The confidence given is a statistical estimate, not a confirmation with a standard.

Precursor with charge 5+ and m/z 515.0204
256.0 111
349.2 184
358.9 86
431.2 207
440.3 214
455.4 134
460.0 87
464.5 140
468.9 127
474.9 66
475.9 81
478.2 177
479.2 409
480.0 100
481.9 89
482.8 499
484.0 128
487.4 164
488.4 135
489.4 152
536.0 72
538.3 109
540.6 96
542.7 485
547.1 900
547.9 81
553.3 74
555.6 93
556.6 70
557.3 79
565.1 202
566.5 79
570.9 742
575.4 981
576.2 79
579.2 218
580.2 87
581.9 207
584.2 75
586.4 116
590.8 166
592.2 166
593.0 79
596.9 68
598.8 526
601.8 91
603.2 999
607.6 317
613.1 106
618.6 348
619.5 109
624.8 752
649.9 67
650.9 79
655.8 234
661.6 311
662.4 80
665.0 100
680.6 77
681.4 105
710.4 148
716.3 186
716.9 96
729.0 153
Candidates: {"GSELGKQPHC(+57.02)C(+57.02)HGDEYHTESSR": 0.99}
Modified residues: carbamidomethylation on C10 and carbamidomethylation on C11
Theoretical neutral mass: 2570.0663 Da
Precursor error: -0.3 ppm
Bond coverage: 5 of 21
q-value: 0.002
Species: Mus musculus
Measured neutral mass: 2570.066 Da
Matched peaks: 624.8 -> y15^3, 579.2 -> y5, 716.3 -> y6, 349.2 -> y3, 478.2 -> y4, 580.2 -> y5+i

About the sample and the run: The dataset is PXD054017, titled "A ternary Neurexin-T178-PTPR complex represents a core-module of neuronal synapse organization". The study covers Mus musculus and Rattus norvegicus. Recorded for this sample: material: brain membrane fraction; genotype: NRX3 knockout; treatment: affinity purification with anti-NRX3; method: Orbitrap Elite, CID top10. Digestion of the proteins employed trypsin. Precursor fragmentation: CID. Expect fragment mass errors of up to 0.5 m/z.